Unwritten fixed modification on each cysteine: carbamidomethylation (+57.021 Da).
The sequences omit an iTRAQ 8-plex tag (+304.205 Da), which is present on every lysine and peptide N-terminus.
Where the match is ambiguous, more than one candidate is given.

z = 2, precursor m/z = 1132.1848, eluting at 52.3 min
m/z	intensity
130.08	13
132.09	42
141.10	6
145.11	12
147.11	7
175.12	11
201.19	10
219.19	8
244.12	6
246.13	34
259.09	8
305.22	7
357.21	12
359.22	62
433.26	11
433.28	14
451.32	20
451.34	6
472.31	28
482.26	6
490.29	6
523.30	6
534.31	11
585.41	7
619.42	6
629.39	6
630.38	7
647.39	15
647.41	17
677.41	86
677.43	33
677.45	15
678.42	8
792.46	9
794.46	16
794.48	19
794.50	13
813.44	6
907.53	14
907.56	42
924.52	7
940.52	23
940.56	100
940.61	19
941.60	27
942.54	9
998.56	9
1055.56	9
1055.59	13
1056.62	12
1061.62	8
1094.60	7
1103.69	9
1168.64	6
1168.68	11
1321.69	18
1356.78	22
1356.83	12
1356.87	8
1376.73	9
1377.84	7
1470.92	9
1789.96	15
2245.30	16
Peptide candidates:
#1 QTIFLPVVGLVDPEK: 99%
Elemental formula: C92[13C]14H175N23[15N]2O28
Theoretical neutral mass: 2262.3449 Da
Error: +4.5 ppm
Annotation:
m/z 451.32: y(1)+
m/z 534.31: b(2)+
m/z 629.39: b(3)-H2O+
m/z 630.38: y(9)++
m/z 647.39: b(3)+
m/z 677.41: y(3)+
m/z 794.46: b(4)+
m/z 907.53: y(14)-NH3++
m/z 907.56: b(5)+
m/z 1061.62: y(7)+
m/z 1103.69: b(7)+
m/z 1356.78: y(10)+

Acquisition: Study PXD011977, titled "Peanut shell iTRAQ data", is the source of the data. Source organism: Arachis hypogaea. Recorded for this sample: run type: fraction series; material: shell; extract: high-pH reversed-phase peptide fraction; itraq channels: mixed treatment conditions. Proteolysis was carried out with trypsin. Measured on TripleTOF 5600.